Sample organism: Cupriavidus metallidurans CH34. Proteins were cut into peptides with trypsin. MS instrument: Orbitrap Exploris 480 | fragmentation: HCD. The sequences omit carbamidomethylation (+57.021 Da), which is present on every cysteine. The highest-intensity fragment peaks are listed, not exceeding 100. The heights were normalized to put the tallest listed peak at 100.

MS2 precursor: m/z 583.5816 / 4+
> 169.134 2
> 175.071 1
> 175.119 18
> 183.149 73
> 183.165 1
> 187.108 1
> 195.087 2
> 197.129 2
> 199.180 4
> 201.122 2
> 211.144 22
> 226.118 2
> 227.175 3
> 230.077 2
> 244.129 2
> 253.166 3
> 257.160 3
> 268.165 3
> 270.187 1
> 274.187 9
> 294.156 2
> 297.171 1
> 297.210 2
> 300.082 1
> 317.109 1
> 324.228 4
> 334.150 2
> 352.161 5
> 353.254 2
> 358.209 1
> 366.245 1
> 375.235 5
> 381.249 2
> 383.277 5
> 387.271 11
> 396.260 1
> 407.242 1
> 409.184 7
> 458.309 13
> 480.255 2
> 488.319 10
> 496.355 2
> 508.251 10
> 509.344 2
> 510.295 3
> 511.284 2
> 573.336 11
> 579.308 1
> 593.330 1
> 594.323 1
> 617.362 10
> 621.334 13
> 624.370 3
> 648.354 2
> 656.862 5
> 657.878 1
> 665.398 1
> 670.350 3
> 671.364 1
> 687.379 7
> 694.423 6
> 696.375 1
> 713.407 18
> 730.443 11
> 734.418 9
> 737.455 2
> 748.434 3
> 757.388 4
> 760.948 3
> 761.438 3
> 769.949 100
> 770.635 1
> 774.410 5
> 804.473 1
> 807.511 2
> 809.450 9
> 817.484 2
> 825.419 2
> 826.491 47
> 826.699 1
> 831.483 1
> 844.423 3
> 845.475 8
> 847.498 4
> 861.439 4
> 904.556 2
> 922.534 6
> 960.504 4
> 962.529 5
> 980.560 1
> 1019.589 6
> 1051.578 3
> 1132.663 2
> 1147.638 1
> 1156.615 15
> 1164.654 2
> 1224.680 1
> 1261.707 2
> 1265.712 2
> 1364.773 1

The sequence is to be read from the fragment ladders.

Precursor at m/z 583.5816 and 4+, hence neutral mass 2330.297 Da.

y ions read from the C-terminal end; the starting point is water plus a proton (19.018):
y1 175.119: +156.101 = R
y2 274.187: +99.068 = V
y3 387.271: +113.084 = L/I
y4 458.309: +71.038 = A
y5 573.336: +115.027 = D
y6 687.379: +114.043 = N
y7 774.410: +87.031 = S
y8 861.439: +87.029 = S
The whole peptide (MH+) lies 1469.87 above the last y ion, matching an open gap

b-ion series, N-terminus onward, starting at 1.007 (a proton):
b? 352.161: +351.154 = an open gap
b? 409.184: +57.023 = G
b? 508.251: +99.067 = V
b? 621.334: +113.083 = L/I
b? 734.418: +113.084 = L/I
b? 847.498: +113.080 = L/I
b? 962.529: +115.031 = D

Across the two ladders, b 962.529 to the complement of y 861.439: 508.34 = an open gap

So far the sequence reads [351.154 Da]GVLLLD[508.34 Da]SSNDALVR, with masses in place of the unread parts. L is written for L/I.

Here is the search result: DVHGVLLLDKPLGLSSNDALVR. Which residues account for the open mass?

DVH accounts for the 351.154 gap (calc. 351.154).
KPLGL accounts for the 508.34 gap (calc. 508.337).
Peptide mass: 2330.296 Da (calculated).

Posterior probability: 99%
Fragment assignments: y1+ 175.119, b6+ 621.334, y4+ 458.309, y5+ 573.336, y3+ 387.271, b5+ 508.251, b7+ 734.418, y2+ 274.187, y6+ 687.379, b4+ 409.184, b9+ 962.529, y7+ 774.410, b3+ 352.161, b8+ 847.498, y8+ 861.439, y7-NH3+ 757.388, y8-NH3+ 844.423, y2-NH3+ 257.160, int(PLG) 268.165, y6-NH3+ 670.350, a5+ 480.255, int(VHG) 294.156, int(PLGL) 381.249, b3-H2O+ 334.150, int(HGVL) 407.242, a2+ 187.108, int(KPLG) 396.260, int(SND) 317.109